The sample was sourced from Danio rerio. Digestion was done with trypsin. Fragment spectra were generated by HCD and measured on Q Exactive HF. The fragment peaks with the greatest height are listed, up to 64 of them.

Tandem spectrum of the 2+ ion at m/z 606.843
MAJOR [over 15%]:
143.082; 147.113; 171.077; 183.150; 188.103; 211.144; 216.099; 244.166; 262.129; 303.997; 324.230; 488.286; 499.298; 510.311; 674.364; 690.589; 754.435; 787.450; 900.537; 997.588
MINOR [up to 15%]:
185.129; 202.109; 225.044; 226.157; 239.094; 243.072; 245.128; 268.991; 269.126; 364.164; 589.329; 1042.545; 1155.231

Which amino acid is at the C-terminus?
Residue: lysine (K).

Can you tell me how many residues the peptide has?
A total of 10 residues.

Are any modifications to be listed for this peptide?
No, none to report.

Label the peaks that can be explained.
147.113 y1; 183.150 int PL-28; 188.103 a2; 211.144 int PL; 216.099 b2; 226.157 y2-18; 244.166 y2; 245.128 int PF; 324.230 int PLL; 488.286 y4; 499.298 y8^2; 510.311 int PLLW; 674.364 y5; 754.435 int PLLWPF; 787.450 y6; 900.537 y7; 997.588 y8

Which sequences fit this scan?
#1 NTPLLWPFPK (99%)

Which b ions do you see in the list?
b2.